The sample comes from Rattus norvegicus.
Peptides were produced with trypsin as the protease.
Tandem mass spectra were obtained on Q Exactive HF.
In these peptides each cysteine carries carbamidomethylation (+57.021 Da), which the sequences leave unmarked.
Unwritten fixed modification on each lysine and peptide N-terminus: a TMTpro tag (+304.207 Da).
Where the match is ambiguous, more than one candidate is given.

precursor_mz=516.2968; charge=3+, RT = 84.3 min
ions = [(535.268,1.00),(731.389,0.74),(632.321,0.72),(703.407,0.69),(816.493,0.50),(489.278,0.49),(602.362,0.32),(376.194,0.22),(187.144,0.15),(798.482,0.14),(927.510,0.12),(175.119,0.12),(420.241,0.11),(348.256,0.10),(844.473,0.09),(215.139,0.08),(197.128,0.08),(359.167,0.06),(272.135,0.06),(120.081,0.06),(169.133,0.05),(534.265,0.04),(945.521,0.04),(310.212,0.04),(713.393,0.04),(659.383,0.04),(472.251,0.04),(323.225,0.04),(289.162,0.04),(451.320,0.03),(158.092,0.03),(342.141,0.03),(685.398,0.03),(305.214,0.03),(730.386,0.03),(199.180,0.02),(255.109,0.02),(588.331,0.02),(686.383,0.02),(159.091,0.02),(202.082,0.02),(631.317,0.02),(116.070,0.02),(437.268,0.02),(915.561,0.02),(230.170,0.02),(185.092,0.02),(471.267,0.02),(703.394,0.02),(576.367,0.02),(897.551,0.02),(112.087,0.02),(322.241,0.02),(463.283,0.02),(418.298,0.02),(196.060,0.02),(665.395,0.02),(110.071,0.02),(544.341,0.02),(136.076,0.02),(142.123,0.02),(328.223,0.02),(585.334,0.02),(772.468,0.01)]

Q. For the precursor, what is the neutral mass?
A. Mass (neutral) 1545.869 Da, computed as (m/z − 1.00728) × 3.

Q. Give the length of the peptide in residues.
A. Residue count: 11.

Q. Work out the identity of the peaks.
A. y1 +R (175.119), y2 +N (289.162), y3 +S (376.194), y4 +L (489.278), y5 +L (602.362), y6 +T (703.407), y7 +L (816.493), y8 +V (915.561), b1 +D (420.241), b2 +D (535.268), b3 +P (632.321), b4 +V (731.389), b5 +L (844.473), b6 +T (945.521), y1-NH3 (158.092), y2-NH3 (272.135), y3-NH3 (359.167), y4-H2O (471.267), y4-NH3 (472.251), y5-NH3 (585.334), y6-H2O (685.398), y6-NH3 (686.383), y7-H2O (798.482), y8-H2O (897.551), b6-H2O (927.510), a4 (703.394), internal-PV-CO (169.133), internal-LT-CO (187.144), internal-PV (197.128), internal-SN (202.082), internal-LT (215.139), internal-PVL (310.212), internal-LTL (328.223), imm(R-NH3) (112.087), cleaved tag (305.214)

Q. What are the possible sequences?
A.
1. DDPVLTLLSNR | 0.99

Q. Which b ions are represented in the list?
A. b1, b2, b3, b4, b5 and b6.